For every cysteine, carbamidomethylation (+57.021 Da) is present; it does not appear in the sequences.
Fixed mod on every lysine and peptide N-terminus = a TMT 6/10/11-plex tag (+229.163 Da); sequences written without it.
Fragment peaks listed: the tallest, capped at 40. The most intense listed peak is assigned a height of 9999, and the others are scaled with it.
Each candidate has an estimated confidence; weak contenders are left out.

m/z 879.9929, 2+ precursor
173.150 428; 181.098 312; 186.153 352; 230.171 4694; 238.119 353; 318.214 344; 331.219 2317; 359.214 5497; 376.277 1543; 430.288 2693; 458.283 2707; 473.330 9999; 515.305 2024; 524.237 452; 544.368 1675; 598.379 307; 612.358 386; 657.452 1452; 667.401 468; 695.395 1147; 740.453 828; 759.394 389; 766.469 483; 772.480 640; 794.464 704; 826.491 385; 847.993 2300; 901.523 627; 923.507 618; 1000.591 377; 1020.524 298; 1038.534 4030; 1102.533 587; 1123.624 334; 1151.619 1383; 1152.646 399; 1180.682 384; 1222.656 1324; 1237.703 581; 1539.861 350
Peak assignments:
473.33	y2
359.21	b1
230.17	intact tag
1038.53	b8-CH4SO
458.28	b2
430.29	a2
331.22	a1
847.99	p-CH4SO²⁺
515.31	b3
544.37	y3
376.28	y1
657.45	y4
1151.62	b9-CH4SO
1222.66	b10-CH4SO
695.40	b5-CH4SO
794.46	b6-CH4SO
772.48	y5
901.52	y6
923.51	b7-CH4SO
1102.53	b8
1237.70	y10-CH4SO
759.39	b5
612.36	b4
1180.68	y9-CH4SO
1000.59	y7
Candidate: EVGPM[Oxidation]VEDLAPK
P(correct): 99%
Other candidates: nothing close
PTMs: oxidation on M5
Theoretical neutral mass: 1757.9639 Da
Error: +4.2 ppm
Backbone bonds with an ion: 11 of 11
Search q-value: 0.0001
Precursor neutral mass: 1757.971 Da
Residues whose order the peaks leave open: none

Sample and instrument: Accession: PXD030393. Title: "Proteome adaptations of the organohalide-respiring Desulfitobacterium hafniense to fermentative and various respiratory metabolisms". The sample analysed here came from Desulfitobacterium hafniense DCB-2. Cleavage enzyme: trypsin. Fragmentation was carried out by HCD, with Orbitrap Fusion Lumos as the instrument.